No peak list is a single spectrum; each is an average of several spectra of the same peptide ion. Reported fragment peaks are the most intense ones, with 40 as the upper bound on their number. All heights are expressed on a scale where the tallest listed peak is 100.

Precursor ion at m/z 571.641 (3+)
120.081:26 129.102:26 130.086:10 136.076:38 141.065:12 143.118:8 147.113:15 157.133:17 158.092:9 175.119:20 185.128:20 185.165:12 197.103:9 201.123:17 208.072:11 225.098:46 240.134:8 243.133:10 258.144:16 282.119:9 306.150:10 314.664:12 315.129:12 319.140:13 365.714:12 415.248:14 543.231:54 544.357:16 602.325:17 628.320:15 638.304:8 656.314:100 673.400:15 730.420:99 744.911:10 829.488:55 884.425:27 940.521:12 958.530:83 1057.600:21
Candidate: SHGFNIVEVGEQIRK
Certainty: almost certain
Mods: none; Intensity explained: 75%; Cleavages seen: 10 of 14; Stretches of unproven order: S1-H2, F4-N5, Q12-R14
Identified fragments: 120.081 imm. F | 129.102 y1-H2O | 130.086 y1-NH3 | 147.113 y1 | 197.103 a2 | 225.098 b2 | 282.119 b3 | 315.129 int GEQ | 319.140 int GFN | 365.714 y6++ | 415.248 y7++ | 543.231 b5 | 544.357 y4 | 628.320 a6 | 638.304 b6-H2O | 656.314 b6 | 673.400 y5 | 730.420 y6 | 744.911 y13++ | 829.488 y7 | 884.425 b8 | 940.521 y8-H2O | 958.530 y8 | 1057.600 y9

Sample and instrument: Sample from Escherichia coli. Ions fragmented via HCD.